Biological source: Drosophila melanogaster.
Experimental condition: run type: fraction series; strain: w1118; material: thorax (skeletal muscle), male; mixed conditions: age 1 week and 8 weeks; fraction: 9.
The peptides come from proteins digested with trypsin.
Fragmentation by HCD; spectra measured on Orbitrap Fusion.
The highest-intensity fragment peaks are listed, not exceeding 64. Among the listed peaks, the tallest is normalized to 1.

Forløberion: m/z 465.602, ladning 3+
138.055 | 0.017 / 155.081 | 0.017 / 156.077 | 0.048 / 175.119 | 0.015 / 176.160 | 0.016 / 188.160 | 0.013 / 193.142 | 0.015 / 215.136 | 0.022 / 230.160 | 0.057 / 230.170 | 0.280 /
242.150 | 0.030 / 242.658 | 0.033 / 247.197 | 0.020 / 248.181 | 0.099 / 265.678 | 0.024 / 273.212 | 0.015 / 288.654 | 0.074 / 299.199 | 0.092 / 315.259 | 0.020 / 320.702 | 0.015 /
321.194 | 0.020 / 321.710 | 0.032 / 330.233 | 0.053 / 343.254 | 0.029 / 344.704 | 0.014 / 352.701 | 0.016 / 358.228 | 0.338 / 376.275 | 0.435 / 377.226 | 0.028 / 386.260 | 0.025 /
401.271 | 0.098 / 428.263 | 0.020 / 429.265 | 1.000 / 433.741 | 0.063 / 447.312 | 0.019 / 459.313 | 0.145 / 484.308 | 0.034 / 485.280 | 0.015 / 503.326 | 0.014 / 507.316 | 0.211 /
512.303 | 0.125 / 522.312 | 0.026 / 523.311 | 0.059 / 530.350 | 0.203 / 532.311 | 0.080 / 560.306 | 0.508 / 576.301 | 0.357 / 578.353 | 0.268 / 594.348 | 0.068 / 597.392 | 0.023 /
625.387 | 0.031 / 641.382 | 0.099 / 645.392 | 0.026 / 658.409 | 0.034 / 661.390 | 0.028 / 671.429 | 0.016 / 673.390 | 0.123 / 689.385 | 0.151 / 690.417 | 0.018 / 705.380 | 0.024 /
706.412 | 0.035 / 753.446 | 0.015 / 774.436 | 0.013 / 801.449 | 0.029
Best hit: (tmt)-QAM(ox)LQAMK(tmt)
Chance of being right: 50%
Other contenders: (tmt)-QAMLQAM(ox)K(tmt) (prob. 45%)
Peak annotations for the leading candidate: b2 at 429.265, y1 at 376.275, b3 at 576.301, b1 at 358.228, tag ion at 230.170, y3 at 578.353, y2 at 507.316, b4 at 689.385, b3-CH4SO at 512.303, a2 at 401.271, a1 at 330.233, y4 at 706.412, b4-CH4SO at 625.387, int(LQ) at 242.150, a4 at 661.390, b5-CH4SO at 753.446